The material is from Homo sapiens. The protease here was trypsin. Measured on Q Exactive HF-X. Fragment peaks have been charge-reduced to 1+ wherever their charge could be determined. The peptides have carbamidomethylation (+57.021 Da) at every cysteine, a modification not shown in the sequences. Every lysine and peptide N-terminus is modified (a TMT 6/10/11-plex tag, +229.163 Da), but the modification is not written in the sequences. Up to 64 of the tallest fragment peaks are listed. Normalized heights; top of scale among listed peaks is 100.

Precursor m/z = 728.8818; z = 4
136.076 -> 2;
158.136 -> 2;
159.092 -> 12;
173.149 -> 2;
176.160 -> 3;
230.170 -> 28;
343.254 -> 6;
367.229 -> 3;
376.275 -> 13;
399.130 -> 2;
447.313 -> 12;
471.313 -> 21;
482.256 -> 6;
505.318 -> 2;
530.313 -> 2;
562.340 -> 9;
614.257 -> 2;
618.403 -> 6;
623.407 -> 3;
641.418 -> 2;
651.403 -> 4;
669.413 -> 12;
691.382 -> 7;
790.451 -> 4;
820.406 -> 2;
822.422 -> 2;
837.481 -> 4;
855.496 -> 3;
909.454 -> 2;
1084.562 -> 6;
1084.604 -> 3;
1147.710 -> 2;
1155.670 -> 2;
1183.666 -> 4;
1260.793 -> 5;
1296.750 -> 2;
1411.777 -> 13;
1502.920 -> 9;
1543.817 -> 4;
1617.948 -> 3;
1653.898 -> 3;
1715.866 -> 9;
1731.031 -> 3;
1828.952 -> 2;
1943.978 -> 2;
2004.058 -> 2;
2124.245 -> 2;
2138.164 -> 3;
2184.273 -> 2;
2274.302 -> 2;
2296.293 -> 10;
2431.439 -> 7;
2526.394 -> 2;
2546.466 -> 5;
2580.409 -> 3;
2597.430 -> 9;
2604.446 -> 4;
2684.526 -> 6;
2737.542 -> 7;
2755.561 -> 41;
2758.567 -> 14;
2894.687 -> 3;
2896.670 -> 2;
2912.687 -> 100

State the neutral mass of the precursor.
2911.498 Da; that is (m/z − 1.00728) times 4.

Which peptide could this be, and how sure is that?
#1 LQPTWNDLGDKYNSMEDAK - 0.99

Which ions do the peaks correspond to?
376.275 y1 +K, 447.313 y2 +A, 562.340 y3 +D, 691.382 y4 +E, 822.422 y5 +M, 909.454 y6 +S, 1543.817 y9 +KYN, 1715.866 y11 +GD, 1828.952 y12 +L, 1943.978 y13 +D, 343.254 b1 +L, 471.313 b2 +Q, 669.413 b4 +PT, 855.496 b5 +W, 1084.562 b7 +ND, 2004.058 b13, 651.403 b4-H2O, 837.481 b5-H2O, 641.418 a4, 530.313 internal GDK, 614.257 internal PTWND, 136.076 Imm-Y, 159.092 Imm-W, 230.170 tag ion

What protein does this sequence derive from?
Thioredoxin domain-containing protein 5 (TXNDC5, Q8NBS9), residues 95 to 113.

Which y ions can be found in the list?
y1, y2, y3, y4, y5, y6, y9, y11, y12 and y13.

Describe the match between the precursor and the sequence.
Calculated m/z 728.8821 implies an error of -0.5 ppm.